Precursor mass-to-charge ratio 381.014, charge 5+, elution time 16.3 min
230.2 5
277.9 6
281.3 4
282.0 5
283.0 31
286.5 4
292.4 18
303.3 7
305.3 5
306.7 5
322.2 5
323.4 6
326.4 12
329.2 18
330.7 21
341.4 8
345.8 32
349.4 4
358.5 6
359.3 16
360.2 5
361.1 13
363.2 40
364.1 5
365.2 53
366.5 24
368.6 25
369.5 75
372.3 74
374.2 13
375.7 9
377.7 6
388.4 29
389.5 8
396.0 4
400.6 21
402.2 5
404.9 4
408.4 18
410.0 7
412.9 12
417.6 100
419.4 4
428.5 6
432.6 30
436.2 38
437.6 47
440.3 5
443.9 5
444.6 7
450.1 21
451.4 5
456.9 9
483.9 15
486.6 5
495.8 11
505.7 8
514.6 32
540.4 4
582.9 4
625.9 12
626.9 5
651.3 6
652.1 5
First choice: [TMTpro]-K[TMTpro]HDNFPHNQR
Match confidence: 0.75
Assignments: 326.4 -> y5^2, 369.5 -> b1^2, 417.6 -> b5^3 or y3, 450.1 -> b6^3, 456.9 -> y7^2, 514.6 -> y8^2, 625.9 -> b5^2, 651.3 -> y5

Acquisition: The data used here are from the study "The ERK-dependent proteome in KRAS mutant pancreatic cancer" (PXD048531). The sample comes from Homo sapiens. Conditions of this sample: material: cultured cells; health: pancreatic ductal adenocarcinoma (KRAS mutant); extract: total peptides (global proteome); multiplexed conditions: SCH772984 1 uM vs vehicle (DMSO), 1 h and 24 h; fraction: 8. enzyme=trypsin. Measured on Orbitrap Fusion Lumos (CID). Fragment tolerance: 0.5 m/z.